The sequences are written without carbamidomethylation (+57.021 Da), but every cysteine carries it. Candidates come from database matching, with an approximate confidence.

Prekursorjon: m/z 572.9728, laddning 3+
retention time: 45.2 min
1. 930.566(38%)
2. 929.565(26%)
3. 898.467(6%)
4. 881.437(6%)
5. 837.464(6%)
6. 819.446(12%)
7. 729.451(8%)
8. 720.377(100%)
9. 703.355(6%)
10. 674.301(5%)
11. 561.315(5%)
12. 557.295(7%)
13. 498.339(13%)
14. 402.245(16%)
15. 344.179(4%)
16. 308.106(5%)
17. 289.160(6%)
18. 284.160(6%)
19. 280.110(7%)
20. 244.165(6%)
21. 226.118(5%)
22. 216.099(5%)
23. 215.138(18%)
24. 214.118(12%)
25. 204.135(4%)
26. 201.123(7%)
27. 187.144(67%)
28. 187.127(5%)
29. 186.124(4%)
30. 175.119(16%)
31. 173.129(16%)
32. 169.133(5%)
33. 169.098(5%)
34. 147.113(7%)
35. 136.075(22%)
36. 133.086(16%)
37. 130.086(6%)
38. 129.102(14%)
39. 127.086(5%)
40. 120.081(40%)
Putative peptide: VNTELLNNVGNFINR (0.99)
Mods: none; Matched intensity: 43%; Backbone bonds with an ion: 7 of 14; Order not fixed by the main ion series: V1-N2, T3-L5, L6-N8, G10-F12
Identified fragments: y(6) 720.377 | imm F 120.081 | y(1) 175.119 | y(3) 402.245 | y(7) 819.446 | b(2) 214.118 | b(5) 557.295 | b(8) 898.467 | b(8)-NH3 881.437 | y(2) 289.160 | y(6)-NH3 703.355 | int(NT) 216.099 | int(TEL) 344.179 | a(2) 186.124

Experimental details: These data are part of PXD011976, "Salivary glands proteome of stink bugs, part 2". Origin (species): Nezara viridula. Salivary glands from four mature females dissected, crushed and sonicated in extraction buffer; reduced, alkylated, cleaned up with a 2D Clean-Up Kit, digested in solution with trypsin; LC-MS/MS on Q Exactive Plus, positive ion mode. Sample conditions: material: salivary glands; sex and stage: mature female; extract: soluble protein extract, trypsin digest. Proteolytic enzyme: trypsin. The data come from Q Exactive Plus.